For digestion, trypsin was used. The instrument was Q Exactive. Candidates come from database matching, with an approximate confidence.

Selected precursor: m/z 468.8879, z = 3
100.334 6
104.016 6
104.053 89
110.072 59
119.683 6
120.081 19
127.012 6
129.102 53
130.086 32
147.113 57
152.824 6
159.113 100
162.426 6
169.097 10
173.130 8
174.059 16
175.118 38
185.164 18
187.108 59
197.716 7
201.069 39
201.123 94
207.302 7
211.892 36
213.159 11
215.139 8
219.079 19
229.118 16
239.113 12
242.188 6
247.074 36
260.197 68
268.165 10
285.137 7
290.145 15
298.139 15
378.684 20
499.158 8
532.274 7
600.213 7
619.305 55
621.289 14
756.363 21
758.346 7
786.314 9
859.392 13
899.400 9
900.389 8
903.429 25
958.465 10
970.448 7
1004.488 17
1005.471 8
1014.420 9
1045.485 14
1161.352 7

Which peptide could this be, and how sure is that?
MDLSVTHMDDLK
Estimated probability: 99%

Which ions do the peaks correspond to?
- imm(M), 104.053
- y2, 260.197
- imm(H), 110.072
- y1, 147.113
- y1-18, 129.102
- b2, 247.074
- y1-17, 130.086
- a2, 219.079
- y5, 621.289
- y9, 1045.485
- y7, 859.392
- y8, 958.465
- int HMDD, 499.158
- y6, 758.346

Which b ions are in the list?
b2.

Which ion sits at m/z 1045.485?
The ion y9 gives the peak at m/z 1045.485; it corresponds to the last 9 residues (SVTHMDDLK), charge 1+.